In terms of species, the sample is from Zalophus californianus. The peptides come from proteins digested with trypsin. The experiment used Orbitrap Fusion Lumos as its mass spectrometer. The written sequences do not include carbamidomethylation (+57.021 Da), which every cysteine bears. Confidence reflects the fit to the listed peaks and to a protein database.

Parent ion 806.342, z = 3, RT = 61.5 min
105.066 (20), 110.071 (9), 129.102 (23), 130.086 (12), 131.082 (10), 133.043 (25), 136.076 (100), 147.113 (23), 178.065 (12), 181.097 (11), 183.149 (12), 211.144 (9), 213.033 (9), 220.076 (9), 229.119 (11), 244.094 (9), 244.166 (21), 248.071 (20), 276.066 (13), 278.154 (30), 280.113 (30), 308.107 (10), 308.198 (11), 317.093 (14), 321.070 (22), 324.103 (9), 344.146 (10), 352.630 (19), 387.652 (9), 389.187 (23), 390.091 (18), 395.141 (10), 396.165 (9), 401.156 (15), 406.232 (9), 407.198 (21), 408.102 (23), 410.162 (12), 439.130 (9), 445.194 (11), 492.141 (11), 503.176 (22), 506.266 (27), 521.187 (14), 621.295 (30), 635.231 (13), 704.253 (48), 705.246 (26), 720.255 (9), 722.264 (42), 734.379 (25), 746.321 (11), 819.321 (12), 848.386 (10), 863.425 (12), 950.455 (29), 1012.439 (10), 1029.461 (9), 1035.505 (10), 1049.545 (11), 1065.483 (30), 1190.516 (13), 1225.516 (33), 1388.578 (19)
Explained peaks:
147.11  y1 +K
278.15  y2 +M
407.20  y3 +E
506.27  y4 +V
621.30  y5 +D
734.38  y6 +I
863.43  y7 +E
950.46  y8 +S
1065.48  y9 +D
1225.52  y10 +C
1388.58  y11 +Y
848.39  y14++ +PPL
321.07  b2 +CC
408.10  b3 +S
521.19  b4 +I
635.23  b5 +N
722.26  b6 +S
819.32  b7 +P
1029.46  b9 +PL
129.10  y1-H2O
130.09  y1-NH3
389.19  y3-H2O
390.09  b3-H2O
503.18  b4-H2O
704.25  b6-H2O
133.04  a1
183.15  int PL-CO
211.14  int PL
220.08  int CS-CO
229.12  int ID
248.07  int CS
276.07  int CD
308.20  int PPL
324.10  int YC
344.15  int DVE
439.13  int YCD
445.19  int DSEI
492.14  int CDSE
746.32  int PPLYCD
136.08  imm Y
Proposed sequence: CCSINSPPLYCDSEIDVEMK
Confidence: 0.99
Competing matches: -
Modified residues: only the fixed ones; Chemical formula: C99H157N25O37S4; Backbone bonds with an ion: 17 of 19; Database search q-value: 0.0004; From protein: Vitamin D-binding protein (GC, A0A6J2DNB7); Residues: 466-485; Taxon: Zalophus californianus; Neutral mass: 2416.004 Da; Stretches of unproven order: P8-L9